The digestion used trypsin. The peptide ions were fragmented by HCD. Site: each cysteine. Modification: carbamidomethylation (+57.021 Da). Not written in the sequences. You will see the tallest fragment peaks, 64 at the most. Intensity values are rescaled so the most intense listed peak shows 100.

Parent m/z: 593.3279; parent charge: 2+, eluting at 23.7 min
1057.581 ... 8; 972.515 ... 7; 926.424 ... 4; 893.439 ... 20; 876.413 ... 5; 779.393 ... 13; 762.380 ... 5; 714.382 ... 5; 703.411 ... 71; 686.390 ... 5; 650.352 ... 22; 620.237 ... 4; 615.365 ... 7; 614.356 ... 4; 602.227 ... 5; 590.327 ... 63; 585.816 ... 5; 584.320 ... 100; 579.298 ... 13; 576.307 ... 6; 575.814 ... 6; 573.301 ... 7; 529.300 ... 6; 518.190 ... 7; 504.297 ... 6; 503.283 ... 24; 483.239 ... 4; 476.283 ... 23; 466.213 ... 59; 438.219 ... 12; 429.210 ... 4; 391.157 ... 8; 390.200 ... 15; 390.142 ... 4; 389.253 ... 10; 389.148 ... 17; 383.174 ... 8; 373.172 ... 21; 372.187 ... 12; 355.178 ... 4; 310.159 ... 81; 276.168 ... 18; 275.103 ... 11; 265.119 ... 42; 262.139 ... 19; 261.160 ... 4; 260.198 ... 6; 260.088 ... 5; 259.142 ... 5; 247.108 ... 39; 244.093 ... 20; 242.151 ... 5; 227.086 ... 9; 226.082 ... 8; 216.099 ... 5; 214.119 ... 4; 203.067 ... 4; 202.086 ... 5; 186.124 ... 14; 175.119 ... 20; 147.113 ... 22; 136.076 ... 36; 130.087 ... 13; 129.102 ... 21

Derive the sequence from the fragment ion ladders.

For the precursor at m/z 593.3279 in charge state 2+, the neutral mass is 1184.641 Da.

Series: y; read from: C-terminus; start: water plus a proton (19.018):
y1 175.119: +156.101 = R
y2 276.168: +101.049 = T
y3 389.253: +113.085 = L/I
y4 476.283: +87.030 = S
y5 590.327: +114.044 = N
y6 703.411: +113.084 = L/I
y7 1057.581: +354.170 = K(+226.08)
Taking the last y ion from MH+ leaves 128.07 = Q

Peptide matched to the spectrum: QK(bio)INSLTR, computed mass 1184.634 Da. The ladders do not distinguish L from I.

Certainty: 0.90
Fragment assignments: 584.320 = prec-H2O++ | 703.411 = y6 | 590.327 = y5 | 466.213 = b2-NH3 | 476.283 = y4 | 175.119 = y1 | 276.168 = y2 | 390.200 = b5-H2O++ | 779.393 = b5-H2O | 579.298 = b3-NH3 | 389.253 = y3 | 1057.581 = y7 | 573.301 = y5-NH3 | 529.300 = y7++ | 259.142 = y2-NH3 | 686.390 = y6-NH3 | 483.239 = b2